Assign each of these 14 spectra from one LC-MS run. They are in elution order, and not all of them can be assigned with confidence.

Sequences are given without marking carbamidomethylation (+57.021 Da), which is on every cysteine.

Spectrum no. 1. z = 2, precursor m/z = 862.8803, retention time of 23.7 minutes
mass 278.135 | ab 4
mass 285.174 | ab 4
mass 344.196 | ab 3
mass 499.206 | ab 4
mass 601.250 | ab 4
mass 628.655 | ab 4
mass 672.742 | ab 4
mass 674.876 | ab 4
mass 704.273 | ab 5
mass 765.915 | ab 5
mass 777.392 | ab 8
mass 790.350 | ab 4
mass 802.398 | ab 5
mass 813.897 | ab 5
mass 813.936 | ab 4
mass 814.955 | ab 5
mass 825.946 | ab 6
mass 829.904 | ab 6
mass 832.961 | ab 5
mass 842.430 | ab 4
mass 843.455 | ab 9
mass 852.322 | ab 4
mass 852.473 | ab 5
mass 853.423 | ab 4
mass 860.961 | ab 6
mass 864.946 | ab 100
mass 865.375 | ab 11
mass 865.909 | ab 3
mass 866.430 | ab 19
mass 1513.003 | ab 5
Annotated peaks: nothing assigned
Proposed sequence: none found

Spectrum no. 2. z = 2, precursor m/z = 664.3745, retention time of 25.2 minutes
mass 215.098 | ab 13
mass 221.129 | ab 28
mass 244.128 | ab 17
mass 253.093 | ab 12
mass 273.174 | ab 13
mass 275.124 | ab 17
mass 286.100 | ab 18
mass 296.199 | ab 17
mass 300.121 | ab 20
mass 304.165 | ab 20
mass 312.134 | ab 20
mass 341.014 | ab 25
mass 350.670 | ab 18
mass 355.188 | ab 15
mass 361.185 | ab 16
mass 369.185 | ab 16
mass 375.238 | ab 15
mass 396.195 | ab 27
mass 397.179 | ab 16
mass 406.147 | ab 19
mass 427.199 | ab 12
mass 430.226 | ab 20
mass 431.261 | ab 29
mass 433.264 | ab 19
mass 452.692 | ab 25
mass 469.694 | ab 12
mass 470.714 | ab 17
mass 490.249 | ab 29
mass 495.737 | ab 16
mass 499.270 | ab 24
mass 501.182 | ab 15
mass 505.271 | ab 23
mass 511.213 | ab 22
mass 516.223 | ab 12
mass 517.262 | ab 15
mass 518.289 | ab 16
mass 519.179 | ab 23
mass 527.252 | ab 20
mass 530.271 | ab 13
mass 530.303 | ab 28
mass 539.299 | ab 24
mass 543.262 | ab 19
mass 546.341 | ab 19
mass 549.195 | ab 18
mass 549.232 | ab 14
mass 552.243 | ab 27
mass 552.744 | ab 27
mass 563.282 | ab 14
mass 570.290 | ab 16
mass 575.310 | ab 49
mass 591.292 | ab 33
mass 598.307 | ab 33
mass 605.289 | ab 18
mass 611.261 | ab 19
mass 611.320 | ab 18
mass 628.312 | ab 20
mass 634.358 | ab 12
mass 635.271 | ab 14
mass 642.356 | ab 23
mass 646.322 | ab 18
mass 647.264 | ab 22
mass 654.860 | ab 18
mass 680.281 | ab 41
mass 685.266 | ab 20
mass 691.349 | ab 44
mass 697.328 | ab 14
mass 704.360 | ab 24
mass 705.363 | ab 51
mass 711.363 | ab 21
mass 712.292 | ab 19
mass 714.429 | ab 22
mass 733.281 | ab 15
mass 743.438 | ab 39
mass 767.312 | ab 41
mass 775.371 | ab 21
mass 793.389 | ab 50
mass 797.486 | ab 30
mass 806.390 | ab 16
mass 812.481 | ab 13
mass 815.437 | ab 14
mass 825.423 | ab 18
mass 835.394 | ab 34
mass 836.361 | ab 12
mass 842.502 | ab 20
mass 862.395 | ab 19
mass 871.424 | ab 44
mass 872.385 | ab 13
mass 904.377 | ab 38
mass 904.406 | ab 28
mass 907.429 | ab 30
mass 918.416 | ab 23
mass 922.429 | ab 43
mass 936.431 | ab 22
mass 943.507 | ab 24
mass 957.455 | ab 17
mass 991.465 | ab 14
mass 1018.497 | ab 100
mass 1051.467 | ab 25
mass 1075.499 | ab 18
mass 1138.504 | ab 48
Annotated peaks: nothing assigned
Proposed sequence: no reliable match

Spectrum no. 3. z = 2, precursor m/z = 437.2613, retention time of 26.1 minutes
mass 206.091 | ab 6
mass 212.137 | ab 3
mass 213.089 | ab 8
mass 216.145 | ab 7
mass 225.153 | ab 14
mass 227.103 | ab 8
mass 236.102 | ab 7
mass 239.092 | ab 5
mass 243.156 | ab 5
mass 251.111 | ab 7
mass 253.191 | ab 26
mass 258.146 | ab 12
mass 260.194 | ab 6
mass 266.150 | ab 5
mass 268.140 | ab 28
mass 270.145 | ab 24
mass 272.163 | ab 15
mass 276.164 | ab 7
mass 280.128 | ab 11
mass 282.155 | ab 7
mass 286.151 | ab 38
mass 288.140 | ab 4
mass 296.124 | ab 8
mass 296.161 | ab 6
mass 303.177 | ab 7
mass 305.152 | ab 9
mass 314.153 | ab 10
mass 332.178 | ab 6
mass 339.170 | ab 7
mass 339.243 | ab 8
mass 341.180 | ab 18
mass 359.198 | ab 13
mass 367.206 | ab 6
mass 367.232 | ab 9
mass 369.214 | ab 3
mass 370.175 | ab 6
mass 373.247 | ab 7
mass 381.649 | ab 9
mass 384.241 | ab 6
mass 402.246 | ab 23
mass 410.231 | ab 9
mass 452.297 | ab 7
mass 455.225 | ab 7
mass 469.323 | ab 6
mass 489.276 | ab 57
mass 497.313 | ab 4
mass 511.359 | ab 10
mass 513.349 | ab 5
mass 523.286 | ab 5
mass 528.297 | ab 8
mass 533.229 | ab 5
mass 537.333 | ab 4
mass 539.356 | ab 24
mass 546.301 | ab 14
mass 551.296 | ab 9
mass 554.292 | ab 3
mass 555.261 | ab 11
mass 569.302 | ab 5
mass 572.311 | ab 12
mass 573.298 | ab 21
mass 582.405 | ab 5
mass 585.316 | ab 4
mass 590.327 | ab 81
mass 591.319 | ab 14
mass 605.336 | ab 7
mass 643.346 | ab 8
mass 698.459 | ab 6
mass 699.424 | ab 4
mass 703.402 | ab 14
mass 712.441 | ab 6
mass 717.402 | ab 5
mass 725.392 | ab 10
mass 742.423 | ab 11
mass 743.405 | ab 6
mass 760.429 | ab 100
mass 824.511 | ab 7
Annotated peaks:
286.151	y2-NH3
303.177	y2
367.232	b4-H2O
402.246	y3
489.276	y4
572.311	y5-H2O
573.298	y5-NH3
590.327	y5
703.402	y6
742.423	y7-H2O
743.405	y7-NH3
760.429	y7
Proposed sequence: IGITSVQR
How sure: confident, 98%

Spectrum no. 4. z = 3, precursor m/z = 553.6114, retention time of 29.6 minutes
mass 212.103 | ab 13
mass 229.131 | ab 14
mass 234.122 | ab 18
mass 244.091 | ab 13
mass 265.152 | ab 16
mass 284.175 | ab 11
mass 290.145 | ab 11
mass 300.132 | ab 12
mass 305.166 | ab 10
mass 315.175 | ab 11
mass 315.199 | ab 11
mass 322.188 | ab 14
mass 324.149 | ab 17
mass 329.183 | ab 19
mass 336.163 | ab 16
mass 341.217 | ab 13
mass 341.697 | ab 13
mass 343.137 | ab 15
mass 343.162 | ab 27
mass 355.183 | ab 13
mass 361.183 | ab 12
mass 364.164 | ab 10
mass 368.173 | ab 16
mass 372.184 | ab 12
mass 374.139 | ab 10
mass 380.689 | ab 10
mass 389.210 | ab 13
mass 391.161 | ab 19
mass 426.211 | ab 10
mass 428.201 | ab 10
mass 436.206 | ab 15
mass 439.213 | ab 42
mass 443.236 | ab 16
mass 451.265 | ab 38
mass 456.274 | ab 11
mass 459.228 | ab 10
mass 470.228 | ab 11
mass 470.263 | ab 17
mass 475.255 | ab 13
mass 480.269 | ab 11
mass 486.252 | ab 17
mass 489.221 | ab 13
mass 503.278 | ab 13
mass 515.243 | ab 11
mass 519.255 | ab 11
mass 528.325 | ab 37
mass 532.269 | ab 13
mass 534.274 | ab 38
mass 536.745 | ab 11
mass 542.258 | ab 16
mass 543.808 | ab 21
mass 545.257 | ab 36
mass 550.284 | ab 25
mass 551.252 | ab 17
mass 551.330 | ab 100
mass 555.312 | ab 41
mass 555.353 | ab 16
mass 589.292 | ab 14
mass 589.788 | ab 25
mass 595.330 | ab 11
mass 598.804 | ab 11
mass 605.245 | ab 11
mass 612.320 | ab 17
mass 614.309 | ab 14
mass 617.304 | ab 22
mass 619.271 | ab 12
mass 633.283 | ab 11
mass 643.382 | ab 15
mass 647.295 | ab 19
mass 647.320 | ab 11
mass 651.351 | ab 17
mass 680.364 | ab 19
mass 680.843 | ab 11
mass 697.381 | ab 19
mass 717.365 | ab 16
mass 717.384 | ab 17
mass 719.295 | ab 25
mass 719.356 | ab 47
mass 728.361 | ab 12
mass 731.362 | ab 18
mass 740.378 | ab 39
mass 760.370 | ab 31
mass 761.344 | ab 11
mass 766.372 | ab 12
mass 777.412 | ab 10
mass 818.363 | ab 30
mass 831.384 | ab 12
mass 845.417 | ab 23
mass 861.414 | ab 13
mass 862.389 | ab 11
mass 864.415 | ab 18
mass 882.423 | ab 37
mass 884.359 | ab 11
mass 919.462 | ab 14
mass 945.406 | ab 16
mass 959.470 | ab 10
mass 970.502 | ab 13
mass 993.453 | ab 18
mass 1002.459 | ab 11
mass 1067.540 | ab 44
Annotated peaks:
368.173	b3
380.689	b7-NH3++
389.210	b7++
439.213	b4
486.252	y4-NH3
503.278	y4
545.257	y9-H2O++
614.309	y5-H2O
719.356	y6
760.370	b7-NH3
777.412	b7
864.415	y7-H2O
882.423	y7
993.453	y8-NH3
Proposed sequence: MVHALPQYSEQIDK
How sure: likely, 80%

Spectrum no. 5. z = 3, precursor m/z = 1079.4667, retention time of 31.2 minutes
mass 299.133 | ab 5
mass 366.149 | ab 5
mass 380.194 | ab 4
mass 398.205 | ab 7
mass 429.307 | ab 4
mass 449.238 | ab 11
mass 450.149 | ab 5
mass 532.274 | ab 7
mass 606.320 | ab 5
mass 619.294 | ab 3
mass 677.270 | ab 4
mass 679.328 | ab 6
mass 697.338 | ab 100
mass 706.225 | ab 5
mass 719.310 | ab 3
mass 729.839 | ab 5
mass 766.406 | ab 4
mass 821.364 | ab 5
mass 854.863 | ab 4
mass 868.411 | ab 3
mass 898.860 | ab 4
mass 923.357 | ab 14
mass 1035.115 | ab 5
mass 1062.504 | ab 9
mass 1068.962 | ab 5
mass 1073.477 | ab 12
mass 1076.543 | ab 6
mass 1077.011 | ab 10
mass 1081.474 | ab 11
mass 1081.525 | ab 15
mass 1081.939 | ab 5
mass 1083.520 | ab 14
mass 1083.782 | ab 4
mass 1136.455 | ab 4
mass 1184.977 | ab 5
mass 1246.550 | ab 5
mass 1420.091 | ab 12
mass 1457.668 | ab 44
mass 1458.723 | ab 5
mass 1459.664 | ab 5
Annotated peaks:
299.133	b3
380.194	b4-H2O
398.205	b4
868.411	b8
1184.977	y21++
1420.091	y25++
Proposed sequence: NPSVDQQVNATASEESNKSDAEDSDEWQR
How sure: possible, 60%

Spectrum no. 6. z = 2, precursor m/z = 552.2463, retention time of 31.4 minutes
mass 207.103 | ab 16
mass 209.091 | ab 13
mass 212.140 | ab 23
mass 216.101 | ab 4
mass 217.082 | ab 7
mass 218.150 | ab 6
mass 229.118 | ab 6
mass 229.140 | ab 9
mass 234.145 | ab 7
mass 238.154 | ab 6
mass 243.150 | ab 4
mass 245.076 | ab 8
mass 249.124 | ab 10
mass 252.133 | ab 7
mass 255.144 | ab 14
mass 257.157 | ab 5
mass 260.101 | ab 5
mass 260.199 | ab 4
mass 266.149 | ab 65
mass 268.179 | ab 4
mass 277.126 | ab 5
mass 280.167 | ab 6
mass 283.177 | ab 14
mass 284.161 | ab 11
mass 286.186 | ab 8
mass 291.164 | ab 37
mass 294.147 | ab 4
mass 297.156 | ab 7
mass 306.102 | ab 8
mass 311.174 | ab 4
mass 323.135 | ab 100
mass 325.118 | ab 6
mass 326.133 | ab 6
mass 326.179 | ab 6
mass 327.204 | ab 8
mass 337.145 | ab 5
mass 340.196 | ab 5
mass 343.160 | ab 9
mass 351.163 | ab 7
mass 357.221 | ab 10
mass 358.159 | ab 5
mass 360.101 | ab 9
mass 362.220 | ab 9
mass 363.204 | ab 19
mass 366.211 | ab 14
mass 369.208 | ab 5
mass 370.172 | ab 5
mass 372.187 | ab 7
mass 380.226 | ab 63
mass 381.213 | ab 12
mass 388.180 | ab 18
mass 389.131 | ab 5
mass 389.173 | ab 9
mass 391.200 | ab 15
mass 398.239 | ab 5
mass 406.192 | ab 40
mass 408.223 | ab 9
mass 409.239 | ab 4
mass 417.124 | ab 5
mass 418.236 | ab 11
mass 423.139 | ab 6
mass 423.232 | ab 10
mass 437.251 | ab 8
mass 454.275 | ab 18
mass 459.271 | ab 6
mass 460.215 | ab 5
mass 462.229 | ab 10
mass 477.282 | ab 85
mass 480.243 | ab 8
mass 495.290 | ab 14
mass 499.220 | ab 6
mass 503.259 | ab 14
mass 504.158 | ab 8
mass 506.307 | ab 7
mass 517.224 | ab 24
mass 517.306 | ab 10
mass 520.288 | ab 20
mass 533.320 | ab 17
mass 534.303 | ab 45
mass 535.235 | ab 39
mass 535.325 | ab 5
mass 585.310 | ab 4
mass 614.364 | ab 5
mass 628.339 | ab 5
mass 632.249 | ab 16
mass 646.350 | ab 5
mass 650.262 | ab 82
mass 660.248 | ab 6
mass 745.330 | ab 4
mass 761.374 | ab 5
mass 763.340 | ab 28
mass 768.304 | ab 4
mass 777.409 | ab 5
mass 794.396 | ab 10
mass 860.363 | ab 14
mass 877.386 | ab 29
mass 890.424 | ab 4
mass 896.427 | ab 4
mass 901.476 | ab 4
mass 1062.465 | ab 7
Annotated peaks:
217.082	a2
234.145	y2
245.076	b2
291.164	y3
388.180	y4-H2O
389.173	y4-NH3
406.192	y4
Proposed sequence: DEAAPVDDGSK
How sure: possible, 40%

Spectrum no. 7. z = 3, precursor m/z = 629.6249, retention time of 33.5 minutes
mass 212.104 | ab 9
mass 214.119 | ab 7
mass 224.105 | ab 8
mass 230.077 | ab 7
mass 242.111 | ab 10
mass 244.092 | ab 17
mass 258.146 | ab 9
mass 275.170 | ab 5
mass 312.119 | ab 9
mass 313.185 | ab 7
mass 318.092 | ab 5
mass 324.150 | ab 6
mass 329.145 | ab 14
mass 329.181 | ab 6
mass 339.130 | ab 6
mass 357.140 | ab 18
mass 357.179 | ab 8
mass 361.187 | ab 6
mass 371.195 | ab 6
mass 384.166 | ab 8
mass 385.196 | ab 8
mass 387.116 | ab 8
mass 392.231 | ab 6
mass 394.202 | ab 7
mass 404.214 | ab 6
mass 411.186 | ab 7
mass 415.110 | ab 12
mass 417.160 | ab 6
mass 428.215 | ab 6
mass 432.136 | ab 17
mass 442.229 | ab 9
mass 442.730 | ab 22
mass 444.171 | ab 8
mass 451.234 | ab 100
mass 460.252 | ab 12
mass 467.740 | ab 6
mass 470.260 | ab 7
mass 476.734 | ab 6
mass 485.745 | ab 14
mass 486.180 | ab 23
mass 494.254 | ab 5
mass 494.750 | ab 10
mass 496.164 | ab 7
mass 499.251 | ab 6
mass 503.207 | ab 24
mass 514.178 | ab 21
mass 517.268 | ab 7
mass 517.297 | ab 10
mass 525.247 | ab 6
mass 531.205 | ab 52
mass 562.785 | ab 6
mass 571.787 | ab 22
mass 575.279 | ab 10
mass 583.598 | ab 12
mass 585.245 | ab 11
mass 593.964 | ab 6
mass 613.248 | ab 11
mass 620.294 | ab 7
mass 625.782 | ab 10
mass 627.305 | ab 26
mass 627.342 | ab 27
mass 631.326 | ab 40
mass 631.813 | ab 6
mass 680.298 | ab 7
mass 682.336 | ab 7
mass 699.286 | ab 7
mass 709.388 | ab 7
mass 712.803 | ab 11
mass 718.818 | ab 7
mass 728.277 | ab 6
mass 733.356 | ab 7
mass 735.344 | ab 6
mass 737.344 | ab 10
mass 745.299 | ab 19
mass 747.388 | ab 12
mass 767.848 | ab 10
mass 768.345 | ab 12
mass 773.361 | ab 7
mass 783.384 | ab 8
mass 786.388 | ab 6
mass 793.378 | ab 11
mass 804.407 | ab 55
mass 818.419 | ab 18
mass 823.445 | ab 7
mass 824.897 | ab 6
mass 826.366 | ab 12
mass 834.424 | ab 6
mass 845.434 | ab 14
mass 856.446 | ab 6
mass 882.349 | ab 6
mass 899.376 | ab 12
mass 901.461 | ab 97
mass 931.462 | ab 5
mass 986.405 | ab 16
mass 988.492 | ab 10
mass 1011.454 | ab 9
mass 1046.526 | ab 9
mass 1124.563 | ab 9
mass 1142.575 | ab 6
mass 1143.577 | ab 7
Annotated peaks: nothing assigned
Proposed sequence: not identified

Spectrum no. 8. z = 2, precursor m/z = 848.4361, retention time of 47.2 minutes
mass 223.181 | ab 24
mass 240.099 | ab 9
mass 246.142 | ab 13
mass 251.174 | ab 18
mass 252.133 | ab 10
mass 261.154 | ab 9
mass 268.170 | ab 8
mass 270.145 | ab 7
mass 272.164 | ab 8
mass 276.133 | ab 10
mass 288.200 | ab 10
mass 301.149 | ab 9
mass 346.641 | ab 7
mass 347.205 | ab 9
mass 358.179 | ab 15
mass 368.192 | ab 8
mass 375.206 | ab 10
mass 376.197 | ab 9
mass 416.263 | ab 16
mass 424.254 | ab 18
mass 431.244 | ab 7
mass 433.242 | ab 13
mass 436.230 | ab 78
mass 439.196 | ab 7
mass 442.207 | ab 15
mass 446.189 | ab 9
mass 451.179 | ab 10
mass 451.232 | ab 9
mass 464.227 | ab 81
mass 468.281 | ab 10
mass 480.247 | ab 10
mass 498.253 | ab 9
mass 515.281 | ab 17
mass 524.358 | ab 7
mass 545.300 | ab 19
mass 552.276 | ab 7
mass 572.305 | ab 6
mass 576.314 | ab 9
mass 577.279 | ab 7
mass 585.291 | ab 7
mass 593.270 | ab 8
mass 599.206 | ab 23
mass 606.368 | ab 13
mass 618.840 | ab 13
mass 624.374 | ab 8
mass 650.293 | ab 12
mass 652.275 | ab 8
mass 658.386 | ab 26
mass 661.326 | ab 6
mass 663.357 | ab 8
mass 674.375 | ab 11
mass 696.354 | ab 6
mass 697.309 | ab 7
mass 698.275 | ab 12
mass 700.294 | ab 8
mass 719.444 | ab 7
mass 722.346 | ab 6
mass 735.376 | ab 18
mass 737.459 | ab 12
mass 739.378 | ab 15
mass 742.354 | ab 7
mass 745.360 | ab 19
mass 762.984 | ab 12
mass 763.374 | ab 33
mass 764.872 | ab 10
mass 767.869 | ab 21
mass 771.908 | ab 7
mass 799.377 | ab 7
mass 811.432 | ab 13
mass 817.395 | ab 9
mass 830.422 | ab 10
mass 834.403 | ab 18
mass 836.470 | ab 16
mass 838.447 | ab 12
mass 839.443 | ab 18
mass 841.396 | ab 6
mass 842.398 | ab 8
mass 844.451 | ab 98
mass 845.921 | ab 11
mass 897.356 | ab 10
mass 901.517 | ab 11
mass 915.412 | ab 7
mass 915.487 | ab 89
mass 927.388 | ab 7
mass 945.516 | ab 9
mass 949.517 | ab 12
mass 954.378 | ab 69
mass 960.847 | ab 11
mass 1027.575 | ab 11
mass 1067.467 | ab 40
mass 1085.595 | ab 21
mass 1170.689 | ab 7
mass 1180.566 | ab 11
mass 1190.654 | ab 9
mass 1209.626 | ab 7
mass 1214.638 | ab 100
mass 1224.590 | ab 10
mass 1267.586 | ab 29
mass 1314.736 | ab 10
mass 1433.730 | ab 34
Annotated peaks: nothing assigned
Proposed sequence: none found
A peptide near this m/z would explain some peaks: LGGFVDDGVVYGQLMK/2 at m/z 849.43, with b4 375.206, y5 576.314, y6 739.378, y7 838.447, y11 1224.590

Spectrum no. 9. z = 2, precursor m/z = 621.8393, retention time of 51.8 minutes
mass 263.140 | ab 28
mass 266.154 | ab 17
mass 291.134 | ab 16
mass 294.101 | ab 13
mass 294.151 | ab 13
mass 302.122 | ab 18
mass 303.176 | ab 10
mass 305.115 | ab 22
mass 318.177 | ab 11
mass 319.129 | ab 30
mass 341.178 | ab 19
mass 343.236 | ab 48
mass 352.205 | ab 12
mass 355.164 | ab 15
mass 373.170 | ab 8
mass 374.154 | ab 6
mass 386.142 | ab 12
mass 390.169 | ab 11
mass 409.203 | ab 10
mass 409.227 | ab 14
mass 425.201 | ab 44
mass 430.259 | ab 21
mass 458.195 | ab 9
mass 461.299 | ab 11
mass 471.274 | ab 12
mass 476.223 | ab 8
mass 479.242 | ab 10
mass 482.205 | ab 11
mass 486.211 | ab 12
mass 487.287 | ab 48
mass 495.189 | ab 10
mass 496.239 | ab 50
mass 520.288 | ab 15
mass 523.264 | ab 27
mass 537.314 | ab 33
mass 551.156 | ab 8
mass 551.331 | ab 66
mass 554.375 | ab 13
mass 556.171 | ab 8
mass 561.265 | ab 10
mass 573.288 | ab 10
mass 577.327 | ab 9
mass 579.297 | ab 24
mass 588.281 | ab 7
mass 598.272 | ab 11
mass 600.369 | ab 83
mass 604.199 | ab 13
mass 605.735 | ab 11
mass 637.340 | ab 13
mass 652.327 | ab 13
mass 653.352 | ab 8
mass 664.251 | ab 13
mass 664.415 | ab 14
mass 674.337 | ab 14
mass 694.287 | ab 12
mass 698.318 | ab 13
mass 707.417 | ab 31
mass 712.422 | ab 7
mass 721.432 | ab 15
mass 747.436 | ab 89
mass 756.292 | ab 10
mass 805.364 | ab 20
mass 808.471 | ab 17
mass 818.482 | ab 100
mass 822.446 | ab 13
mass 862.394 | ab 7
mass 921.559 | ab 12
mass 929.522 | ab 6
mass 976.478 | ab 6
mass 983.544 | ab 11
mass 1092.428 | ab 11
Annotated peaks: nothing assigned
Proposed sequence: no peptide assigned

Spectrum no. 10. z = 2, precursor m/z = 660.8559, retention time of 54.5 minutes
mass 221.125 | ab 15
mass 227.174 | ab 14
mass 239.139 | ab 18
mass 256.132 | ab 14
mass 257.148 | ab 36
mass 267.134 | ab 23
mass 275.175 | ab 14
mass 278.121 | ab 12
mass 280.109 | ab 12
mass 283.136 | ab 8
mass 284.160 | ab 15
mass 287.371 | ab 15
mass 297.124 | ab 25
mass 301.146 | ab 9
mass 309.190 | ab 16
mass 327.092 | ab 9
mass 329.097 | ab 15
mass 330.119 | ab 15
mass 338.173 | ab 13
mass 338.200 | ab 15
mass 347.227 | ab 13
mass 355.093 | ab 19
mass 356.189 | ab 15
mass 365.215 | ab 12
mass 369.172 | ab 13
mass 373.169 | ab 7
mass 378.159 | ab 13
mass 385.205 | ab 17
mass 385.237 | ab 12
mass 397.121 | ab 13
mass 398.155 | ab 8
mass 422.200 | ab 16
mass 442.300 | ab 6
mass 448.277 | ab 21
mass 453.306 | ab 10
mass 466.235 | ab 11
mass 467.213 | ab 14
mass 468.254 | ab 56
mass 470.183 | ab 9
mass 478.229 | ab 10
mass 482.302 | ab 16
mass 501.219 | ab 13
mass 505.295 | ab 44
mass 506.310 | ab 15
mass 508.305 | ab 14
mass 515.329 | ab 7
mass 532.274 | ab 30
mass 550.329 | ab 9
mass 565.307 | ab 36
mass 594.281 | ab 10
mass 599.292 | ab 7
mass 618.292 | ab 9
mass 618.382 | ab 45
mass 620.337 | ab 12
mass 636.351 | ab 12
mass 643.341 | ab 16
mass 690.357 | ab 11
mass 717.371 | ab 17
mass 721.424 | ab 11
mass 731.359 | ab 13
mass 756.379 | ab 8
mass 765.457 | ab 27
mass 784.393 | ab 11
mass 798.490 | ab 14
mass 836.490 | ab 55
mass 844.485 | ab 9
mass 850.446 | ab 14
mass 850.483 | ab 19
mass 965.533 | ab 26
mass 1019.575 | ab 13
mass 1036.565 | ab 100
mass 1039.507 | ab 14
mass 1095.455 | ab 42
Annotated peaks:
227.174	b2
385.237	b4
466.235	y3
565.307	y4
756.379	y6-NH3
Proposed sequence: ILTGYAHVYQR
How sure: unlikely, 35%

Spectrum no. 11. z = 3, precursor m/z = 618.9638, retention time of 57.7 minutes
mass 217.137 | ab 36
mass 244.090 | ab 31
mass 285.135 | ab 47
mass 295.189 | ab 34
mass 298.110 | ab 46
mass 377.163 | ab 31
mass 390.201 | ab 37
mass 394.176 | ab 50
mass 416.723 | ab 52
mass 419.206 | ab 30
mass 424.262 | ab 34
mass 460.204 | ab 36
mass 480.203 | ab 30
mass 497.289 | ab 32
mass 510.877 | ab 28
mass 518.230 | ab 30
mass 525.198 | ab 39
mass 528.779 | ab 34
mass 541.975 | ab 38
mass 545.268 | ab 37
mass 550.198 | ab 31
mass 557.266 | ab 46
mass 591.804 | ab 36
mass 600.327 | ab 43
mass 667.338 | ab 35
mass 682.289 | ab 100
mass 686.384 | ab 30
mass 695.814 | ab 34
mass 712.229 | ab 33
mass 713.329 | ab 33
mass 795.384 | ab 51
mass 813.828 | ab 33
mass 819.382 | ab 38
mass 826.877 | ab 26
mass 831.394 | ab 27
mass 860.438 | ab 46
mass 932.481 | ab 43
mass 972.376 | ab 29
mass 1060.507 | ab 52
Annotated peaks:
682.289	y6
795.384	y7
819.382	y14-NH3++
860.438	b7
1060.507	b9
Proposed sequence: SLLDHFFAELGTMDMK
How sure: possible, 60%

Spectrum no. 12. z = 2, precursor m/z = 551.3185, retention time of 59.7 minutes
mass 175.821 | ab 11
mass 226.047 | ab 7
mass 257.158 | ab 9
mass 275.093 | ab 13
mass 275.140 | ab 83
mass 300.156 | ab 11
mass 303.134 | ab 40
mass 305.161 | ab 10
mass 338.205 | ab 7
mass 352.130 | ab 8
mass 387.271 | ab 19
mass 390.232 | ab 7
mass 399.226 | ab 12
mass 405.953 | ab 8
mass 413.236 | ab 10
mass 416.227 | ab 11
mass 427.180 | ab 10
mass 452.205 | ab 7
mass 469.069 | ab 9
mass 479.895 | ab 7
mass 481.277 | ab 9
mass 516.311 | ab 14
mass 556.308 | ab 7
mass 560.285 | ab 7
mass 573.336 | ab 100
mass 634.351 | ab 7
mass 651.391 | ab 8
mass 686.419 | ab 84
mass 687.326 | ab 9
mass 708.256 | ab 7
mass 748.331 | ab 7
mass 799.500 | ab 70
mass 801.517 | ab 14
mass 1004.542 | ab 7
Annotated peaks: nothing assigned
Proposed sequence: unidentified

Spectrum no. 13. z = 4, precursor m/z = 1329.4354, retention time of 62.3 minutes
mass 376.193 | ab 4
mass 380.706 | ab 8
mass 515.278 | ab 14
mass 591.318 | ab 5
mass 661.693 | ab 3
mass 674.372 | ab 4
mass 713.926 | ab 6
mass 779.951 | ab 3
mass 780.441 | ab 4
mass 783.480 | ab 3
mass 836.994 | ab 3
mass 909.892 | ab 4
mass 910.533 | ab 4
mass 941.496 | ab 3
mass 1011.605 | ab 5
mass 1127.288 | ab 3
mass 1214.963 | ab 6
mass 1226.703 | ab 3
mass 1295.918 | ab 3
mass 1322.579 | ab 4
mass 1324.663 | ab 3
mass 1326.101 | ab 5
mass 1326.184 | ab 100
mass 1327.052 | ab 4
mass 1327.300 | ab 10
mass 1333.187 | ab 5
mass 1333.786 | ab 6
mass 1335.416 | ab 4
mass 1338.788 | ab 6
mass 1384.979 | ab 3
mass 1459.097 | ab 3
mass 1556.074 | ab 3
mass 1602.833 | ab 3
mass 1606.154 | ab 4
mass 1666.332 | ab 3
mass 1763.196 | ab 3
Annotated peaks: nothing assigned
Proposed sequence: none found

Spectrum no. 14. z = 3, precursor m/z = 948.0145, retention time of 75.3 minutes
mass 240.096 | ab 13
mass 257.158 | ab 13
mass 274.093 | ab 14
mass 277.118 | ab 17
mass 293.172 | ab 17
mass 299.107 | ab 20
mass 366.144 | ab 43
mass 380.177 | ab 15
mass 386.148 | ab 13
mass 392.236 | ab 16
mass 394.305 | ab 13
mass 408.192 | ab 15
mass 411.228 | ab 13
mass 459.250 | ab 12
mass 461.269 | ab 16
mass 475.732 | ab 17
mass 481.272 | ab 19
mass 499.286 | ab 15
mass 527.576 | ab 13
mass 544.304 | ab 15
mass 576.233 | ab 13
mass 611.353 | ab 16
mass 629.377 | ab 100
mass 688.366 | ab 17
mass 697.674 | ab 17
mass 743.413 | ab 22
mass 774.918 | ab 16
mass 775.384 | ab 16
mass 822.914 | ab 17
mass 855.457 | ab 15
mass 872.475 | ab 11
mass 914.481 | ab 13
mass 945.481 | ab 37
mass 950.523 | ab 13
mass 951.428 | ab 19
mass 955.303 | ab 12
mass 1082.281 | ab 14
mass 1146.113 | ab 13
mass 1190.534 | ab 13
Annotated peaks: nothing assigned
Proposed sequence: unidentified

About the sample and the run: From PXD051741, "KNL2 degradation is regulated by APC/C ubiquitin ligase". The biological source of the sample is Arabidopsis thaliana. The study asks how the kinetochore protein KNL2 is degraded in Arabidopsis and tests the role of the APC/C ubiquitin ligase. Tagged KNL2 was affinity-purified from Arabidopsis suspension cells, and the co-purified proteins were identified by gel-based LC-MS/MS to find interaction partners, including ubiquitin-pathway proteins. Sample conditions: extract: IgG bead affinity purification, in-gel tryptic digest. The proteins had been digested by trypsin. Data were collected on maXis.